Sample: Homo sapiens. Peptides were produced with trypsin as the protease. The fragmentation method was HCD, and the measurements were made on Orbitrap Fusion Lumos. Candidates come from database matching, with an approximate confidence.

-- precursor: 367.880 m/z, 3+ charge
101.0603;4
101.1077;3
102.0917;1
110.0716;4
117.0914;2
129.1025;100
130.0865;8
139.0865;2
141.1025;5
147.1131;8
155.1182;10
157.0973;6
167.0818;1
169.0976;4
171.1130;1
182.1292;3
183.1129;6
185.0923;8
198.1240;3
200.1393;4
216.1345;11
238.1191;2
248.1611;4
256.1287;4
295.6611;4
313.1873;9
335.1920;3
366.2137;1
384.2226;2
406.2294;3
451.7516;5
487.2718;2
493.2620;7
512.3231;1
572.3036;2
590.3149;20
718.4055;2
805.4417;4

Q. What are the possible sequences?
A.
#1 KAPSKPSASTK (prob. 0.99)

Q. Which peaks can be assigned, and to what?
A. 101.1077 -> a1, 129.1025 -> y1-H2O, 130.0865 -> y1-NH3, 147.1131 -> y1, 182.1292 -> b2-H2O, 183.1129 -> b2-NH3, 200.1393 -> b2, 238.1191 -> int. APS-H2O, 248.1611 -> y2, 256.1287 -> int. APS, 295.6611 -> y6++, 313.1873 -> int. PSK, 335.1920 -> y3, 366.2137 -> b4-H2O, 384.2226 -> b4, 406.2294 -> y4, 451.7516 -> y9++, 487.2718 -> y10++, 493.2620 -> y5, 512.3231 -> b5, 572.3036 -> y6-H2O, 590.3149 -> y6, 718.4055 -> y7, 805.4417 -> y8

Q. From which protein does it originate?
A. DNA ligase 3 (LIG3, P49916), residues 868 to 878.